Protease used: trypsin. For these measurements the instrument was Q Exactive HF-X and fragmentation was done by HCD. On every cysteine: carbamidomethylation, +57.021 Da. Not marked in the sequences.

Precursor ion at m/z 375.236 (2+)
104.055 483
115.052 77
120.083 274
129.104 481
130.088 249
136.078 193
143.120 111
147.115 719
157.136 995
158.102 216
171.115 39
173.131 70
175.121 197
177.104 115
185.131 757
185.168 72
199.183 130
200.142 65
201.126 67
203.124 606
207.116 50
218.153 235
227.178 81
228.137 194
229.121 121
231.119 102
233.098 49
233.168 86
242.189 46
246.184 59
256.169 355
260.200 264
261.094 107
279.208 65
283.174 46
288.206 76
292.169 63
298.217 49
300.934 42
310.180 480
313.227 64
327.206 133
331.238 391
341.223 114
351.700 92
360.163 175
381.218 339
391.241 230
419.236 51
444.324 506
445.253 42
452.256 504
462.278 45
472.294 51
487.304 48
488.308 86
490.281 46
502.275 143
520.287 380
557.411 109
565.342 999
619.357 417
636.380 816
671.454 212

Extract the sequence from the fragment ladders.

With a charge of 2+, the precursor at m/z 375.236 amounts to 748.457 Da as a neutral molecule.

The y series is read from the C-terminus and starts from water plus a proton (19.018):
y1 147.115: +128.097 = K
y2 310.180: +163.065 = Y
y3 381.218: +71.038 = A
y4 452.256: +71.038 = A
y5 565.342: +113.086 = L/I
y6 636.380: +71.038 = A
Difference between MH+ and the last y ion: 113.08 = L/I

b series | from N-terminus | start H+ (1.007):
b2 185.131: +184.124 = a mass that would fit A + L/I
b3 298.217: +113.086 = L/I

Record: peptide LALAAYK, matched; mass 748.448 Da, calculated. The steps do not tell L from I, so the letters chosen there are not shown by the ladders.

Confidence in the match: 0.99
Fragment assignments:
- y1-H2O, 129.104
- y1-NH3, 130.088
- Y immonium, 136.078
- y1, 147.115
- a2, 157.136
- b2, 185.131
- internal ALA, 256.169
- y5++, 283.174
- y2-H2O, 292.169
- b3, 298.217
- y2, 310.180
- internal ALAA, 327.206
- y3, 381.218
- internal LAAY, 419.236
- y4, 452.256
- y5, 565.342
- y6-NH3, 619.357
- y6, 636.380